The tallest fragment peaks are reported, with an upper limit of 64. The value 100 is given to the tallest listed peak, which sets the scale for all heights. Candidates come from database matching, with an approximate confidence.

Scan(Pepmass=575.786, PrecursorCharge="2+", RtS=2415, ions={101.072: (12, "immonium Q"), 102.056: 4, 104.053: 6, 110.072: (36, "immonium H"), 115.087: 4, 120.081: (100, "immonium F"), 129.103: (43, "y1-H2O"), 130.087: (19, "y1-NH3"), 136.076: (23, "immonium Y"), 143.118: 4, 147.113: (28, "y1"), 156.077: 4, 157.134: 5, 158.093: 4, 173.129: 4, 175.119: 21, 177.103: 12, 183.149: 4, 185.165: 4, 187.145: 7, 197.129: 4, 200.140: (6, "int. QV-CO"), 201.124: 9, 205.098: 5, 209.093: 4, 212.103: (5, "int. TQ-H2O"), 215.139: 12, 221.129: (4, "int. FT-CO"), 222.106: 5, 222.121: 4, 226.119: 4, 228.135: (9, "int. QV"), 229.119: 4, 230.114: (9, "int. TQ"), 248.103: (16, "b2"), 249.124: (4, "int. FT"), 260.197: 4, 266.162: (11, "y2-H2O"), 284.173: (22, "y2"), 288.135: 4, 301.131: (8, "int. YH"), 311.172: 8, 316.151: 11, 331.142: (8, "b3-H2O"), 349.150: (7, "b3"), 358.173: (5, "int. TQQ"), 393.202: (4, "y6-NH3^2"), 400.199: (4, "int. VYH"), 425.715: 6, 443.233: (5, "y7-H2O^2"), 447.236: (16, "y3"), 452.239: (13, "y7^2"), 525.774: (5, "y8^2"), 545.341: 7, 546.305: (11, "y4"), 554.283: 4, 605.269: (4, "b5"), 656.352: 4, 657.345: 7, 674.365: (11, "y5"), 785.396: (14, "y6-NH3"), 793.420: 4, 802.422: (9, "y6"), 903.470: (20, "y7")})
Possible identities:
1. [+43.0058]-GFTQQVYHK (confident)
Molecular formula: C52H75N15O15
Monoisotopic mass: 1149.5567 Da
Source protein: La-related protein 1B (LARP1B, Q659C4)
Residues: 706-714
Neutral mass: 1149.557 Da
Order not shown by the fragments: none

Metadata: The biological material was derived from Homo sapiens. The sample: material: bladder tissue; method: LC-MS/MS, Q Exactive HF. The fragmentation method was HCD.